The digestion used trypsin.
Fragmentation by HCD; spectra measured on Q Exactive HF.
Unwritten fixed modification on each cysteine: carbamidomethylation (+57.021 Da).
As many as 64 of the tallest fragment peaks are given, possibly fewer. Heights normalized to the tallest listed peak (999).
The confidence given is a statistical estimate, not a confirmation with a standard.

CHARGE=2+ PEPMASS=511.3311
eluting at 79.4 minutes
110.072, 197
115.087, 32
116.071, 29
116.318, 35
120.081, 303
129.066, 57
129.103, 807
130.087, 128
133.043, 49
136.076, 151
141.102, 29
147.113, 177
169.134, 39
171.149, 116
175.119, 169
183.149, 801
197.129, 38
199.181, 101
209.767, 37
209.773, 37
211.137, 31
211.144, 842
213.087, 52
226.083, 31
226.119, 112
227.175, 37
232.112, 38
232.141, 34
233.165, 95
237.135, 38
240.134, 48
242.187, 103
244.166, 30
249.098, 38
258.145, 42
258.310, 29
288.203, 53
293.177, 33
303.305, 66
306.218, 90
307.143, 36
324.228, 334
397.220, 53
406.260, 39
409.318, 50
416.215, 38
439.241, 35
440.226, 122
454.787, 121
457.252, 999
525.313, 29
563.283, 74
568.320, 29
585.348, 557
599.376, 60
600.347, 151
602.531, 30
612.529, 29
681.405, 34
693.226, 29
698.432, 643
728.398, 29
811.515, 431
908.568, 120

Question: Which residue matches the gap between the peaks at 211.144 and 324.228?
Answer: The match is leucine or isoleucine (L/I): gap 113.084, residue mass 113.084.

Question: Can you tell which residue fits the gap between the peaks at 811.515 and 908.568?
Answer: The match is proline (P): gap 97.053, residue mass 97.053.

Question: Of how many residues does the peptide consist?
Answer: It has 9 residues.

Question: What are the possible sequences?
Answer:
1. LPLIKPQGR [0.99]

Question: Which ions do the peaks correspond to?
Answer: 175.119 (y1); 183.149 (a2); 199.181 (internal-LI-CO); 211.144 (b2); 226.119 (internal-PQ); 227.175 (internal-LI); 232.141 (y2); 242.187 (internal-IK); 293.177 (y5 2+); 306.218 (b3-H2O); 324.228 (b3); 406.260 (y7 2+); 439.241 (y4-H2O); 440.226 (y4-NH3); 454.787 (y8 2+); 457.252 (y4); 568.320 (y5-NH3); 585.348 (y5); 681.405 (y6-NH3); 698.432 (y6); 811.515 (y7); 908.568 (y8)